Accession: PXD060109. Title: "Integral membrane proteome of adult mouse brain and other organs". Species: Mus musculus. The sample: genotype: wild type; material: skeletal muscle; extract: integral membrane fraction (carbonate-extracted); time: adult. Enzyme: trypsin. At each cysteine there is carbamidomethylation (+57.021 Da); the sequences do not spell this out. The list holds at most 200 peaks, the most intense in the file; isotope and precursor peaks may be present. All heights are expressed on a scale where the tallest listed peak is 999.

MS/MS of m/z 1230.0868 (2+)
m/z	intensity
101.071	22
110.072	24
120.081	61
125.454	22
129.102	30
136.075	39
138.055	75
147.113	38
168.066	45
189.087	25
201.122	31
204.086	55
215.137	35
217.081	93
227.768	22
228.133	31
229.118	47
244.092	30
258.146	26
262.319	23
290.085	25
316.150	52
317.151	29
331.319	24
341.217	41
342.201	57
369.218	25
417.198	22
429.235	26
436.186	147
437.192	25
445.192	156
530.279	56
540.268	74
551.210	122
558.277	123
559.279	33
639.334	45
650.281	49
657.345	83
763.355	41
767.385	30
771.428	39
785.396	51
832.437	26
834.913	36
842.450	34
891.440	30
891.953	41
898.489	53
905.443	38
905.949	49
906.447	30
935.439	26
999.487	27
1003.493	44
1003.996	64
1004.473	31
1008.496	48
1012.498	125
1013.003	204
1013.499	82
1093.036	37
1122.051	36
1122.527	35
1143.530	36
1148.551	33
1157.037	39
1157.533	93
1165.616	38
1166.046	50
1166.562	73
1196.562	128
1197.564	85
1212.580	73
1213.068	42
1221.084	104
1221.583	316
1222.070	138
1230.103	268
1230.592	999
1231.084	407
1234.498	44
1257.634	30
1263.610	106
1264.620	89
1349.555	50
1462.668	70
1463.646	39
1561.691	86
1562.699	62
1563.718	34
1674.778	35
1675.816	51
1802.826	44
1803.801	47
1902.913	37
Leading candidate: SEVELVQIVIDGVNYLVDCEK plus a calcium ion in place of two protons (+37.947 Da), site not determined
Match probability: 90%
Source protein: Creatine kinase S-type, mitochondrial (Ckmt2, Q6P8J7); Taxon: Mus musculus; Neutral mass: 2458.159 Da
Annotation: 147.113 [y1], 436.186 [y3], 551.210 [y4], 650.281 [y5], 763.355 [y6], 1196.562 [y10], 1561.691 [y13], 1674.778 [y14], 1802.826 [y15], 1122.051 [y19^2], 217.081 [b2], 316.150 [b3], 445.192 [b4], 558.277 [b5], 657.345 [b6], 785.396 [b7], 898.489 [b8], 1263.610 [b11], 129.102 [y1-H2O], 258.146 [y2-H2O], 999.487 [y17-NH3^2], 540.268 [b5-H2O], 639.334 [b6-H2O], 767.385 [b7-H2O], 189.087 [a2], 417.198 [a4], 530.279 [a5], 1221.084 [p-H2O^2], 1221.583 [p-NH3^2], 201.122 [int EV-CO], 228.133 [int VQ], 229.118 [int EV], 341.217 [int LVQ], 342.201 [int VEL], 101.071 [imm. Q], 136.075 [imm. Y], 437.192 [y3 13C], 559.279 [b5 13C], 1197.564 [y10 13C], 1264.620 [b11 13C], 1562.699 [y13 13C]